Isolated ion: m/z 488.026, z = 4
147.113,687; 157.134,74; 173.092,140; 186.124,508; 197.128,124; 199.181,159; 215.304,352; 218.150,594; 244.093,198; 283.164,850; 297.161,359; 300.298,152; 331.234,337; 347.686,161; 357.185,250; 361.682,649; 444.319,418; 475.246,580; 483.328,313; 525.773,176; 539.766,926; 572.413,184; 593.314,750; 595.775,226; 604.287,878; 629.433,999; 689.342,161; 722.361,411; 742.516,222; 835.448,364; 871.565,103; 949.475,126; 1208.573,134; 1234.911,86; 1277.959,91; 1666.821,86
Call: AERVHELNEEIGKLLAK 0.99
Elemental formula: C85H145N25O27 | Theoretical neutral mass: 1948.0742 Da | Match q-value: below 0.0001 | Protein match: Putative RNA-binding protein Luc7-like 2 (Luc7l2, Q7TNC4) | Protein positions: 123-139 | Stretches of unproven order: A1-R3, V4-H5
Fragment ions:
  629.433 y6
  539.766 b9^2
  604.287 b10^2
  593.314 b5
  147.113 y1
  361.682 b6^2
  218.150 y2
  475.246 b8^2
  186.124 int(GK)
  444.319 y4
  722.361 b6
  835.448 b7
  297.161 b5^2
  331.234 y3
  357.185 b3
  595.775 b10-17^2
  742.516 y7
  244.093 int(NE)
  572.413 y5
  689.342 b12^2
  173.092 a2
  949.475 b8
  871.565 y8

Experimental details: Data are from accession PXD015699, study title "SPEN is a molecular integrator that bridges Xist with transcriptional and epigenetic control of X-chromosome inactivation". In terms of species, the sample is from Mus musculus. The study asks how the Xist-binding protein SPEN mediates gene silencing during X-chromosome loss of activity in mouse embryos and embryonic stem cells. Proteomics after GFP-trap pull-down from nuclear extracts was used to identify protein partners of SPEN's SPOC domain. Sample details: material: nuclear extract; extract: GFP-trap immunoprecipitate. Cleaved with trypsin. Instrument and fragmentation method: Q Exactive HF-X, HCD.